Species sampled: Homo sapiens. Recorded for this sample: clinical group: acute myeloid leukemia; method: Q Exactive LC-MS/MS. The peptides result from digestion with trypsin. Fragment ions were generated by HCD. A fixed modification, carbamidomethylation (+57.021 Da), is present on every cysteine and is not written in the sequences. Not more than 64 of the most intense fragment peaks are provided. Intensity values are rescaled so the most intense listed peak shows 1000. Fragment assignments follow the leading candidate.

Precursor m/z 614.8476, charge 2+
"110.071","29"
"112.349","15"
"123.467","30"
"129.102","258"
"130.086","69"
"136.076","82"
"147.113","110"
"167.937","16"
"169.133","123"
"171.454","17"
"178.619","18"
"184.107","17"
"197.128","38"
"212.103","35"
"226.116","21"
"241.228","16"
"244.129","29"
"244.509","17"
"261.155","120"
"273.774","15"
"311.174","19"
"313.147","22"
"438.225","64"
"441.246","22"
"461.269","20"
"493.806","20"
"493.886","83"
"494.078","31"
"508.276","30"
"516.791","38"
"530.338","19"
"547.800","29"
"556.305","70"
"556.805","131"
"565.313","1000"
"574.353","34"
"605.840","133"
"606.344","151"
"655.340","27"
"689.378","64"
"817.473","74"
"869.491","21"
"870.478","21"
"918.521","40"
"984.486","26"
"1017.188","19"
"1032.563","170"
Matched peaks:
- y1, 147.113
- y2, 261.155
- y4, 461.269
- y5, 574.353
- y6, 689.378
- y7, 817.473
- y8, 918.521
- y9, 1032.563
- y9(2+), 516.791
- y10(2+), 565.313
- b2, 197.128
- b3, 311.174
- b6, 655.340
- y1-H2O, 129.102
- y1-NH3, 130.086
- y2-NH3, 244.129
- y9-NH3(2+), 508.276
- y10-H2O(2+), 556.305
- y10-NH3(2+), 556.805
- a2, 169.133
- precursor-H2O(2+), 605.840
- int. PN-CO, 184.107
- int. PN, 212.103
- int. PNT, 313.147
- int. PNTK, 441.246
- precursor-H2O(2+)+i, 606.344
Proposed sequence: VPNTKDLSLNK
Match confidence: almost certain, 99%
Monoisotopic mass: 1227.6823 Da
Mass error: -1.3 ppm
Cleavages seen: 9 of 10
Protein: Glutathione reductase, mitochondrial (GSR, P00390)
Protein positions: 336-346
Organism: Homo sapiens
Observed mass: 1227.681 Da